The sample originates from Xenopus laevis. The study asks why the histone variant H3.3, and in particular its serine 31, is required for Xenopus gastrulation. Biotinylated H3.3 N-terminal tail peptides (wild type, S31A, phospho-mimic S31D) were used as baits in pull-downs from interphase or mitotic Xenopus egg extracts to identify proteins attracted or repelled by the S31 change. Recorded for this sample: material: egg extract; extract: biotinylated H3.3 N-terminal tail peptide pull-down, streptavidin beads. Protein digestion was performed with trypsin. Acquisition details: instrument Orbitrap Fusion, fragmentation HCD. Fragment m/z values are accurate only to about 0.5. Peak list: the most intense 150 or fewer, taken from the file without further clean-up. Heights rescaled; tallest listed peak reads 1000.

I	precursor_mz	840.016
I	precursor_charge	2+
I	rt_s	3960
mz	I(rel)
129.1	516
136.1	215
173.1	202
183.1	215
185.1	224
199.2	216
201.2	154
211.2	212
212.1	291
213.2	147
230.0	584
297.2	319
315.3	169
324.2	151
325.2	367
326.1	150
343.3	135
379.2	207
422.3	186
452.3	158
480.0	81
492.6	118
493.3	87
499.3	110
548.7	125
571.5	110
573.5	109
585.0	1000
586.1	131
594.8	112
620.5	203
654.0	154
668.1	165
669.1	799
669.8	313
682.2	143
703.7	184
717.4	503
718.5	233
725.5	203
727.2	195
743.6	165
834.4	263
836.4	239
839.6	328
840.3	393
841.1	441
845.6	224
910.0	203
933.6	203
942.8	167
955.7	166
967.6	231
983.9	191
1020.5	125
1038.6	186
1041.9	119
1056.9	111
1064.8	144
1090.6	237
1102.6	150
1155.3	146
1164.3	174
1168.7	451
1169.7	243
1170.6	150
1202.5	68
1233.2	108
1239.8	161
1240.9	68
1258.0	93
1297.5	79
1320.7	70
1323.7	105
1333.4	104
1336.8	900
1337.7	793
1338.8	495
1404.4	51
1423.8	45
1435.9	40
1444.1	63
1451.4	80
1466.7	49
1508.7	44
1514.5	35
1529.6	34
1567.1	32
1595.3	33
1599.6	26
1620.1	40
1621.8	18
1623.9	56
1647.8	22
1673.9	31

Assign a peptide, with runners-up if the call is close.
AASIPAPLIKPVVFAGK - 0.99

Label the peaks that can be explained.
y11^2 585.0 | y13 1336.8 | y13^2 669.1 | y13 iso1 1337.7 | b3 230.0 | y1-18 129.1 | y7 717.4 | y11 1168.7 | b4-18 325.2 | b3-18 212.1 | b9 834.4 | y11 iso1 1169.7 | y7 iso1 718.5 | y8 845.6 | y12^2 or b13-18^2 620.5 | y14^2 725.5 | y4 or b5-18 422.3 | y12 1239.8 | y9^2 480.0 | y12 iso1 1240.9

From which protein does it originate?
Dihydrolipoamide acetyltransferase component of pyruvate dehydrogenase complex (dbt.L, Q642P5), residues 244 to 260; it is shared, with other genes numbering 1.